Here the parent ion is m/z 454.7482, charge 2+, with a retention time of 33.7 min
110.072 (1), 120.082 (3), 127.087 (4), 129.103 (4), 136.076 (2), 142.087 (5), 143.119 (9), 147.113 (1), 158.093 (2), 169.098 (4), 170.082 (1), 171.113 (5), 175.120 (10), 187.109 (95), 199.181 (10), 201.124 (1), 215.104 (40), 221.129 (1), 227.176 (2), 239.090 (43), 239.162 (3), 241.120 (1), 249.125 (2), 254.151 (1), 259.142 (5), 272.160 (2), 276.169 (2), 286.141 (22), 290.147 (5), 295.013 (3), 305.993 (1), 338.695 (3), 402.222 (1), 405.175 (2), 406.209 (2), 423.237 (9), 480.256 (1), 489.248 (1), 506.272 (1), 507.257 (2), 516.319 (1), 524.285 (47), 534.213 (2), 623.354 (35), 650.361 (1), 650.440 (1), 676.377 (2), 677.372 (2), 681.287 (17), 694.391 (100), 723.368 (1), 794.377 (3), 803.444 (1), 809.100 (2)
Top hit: DVAVTFTR, very high, 99%
PTMs: none | Precursor error: +6.1 ppm | Share of listed intensity explained: 76% | Bond coverage: 6 of 7 | Protein match: Zinc finger protein 550 (ZNF550, Q7Z398) | Observed mass: 907.482 Da | Order not fixed by the main ion series: D1-V2
Fragment matches:
110.072 1 n/a
120.082 3 imm. F
127.087 4 n/a
129.103 4 n/a
136.076 2 n/a
142.087 5 n/a
143.119 9 internal VA-28
147.113 1 n/a
158.093 2 y1-17
169.098 4 n/a
170.082 1 n/a
171.113 5 internal VA
175.120 10 y1
187.109 95 a2
199.181 10 n/a
201.124 1 internal VT
215.104 40 b2
221.129 1 internal TF-28
227.176 2 n/a
239.090 43 n/a
239.162 3 n/a
241.120 1 n/a
249.125 2 internal TF
254.151 1 internal AVT-18
259.142 5 y2-17
272.160 2 internal AVT
276.169 2 y2
286.141 22 b3
290.147 5 n/a
295.013 3 n/a
305.993 1 n/a
338.695 3 y6-18^2+
402.222 1 n/a
405.175 2 n/a
406.209 2 y3-17
423.237 9 y3
480.256 1 n/a
489.248 1 n/a
506.272 1 y4-18
507.257 2 y4-17
516.319 1 n/a
524.285 47 y4
534.213 2 n/a
623.354 35 y5
650.361 1 n/a
650.440 1 n/a
676.377 2 y6-18
677.372 2 n/a
681.287 17 n/a
694.391 100 y6
723.368 1 n/a
794.377 3 n/a
803.444 1 n/a
809.100 2 n/a

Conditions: Material from Homo sapiens was analysed. Digestion was done with trypsin. Precursor fragmentation: HCD.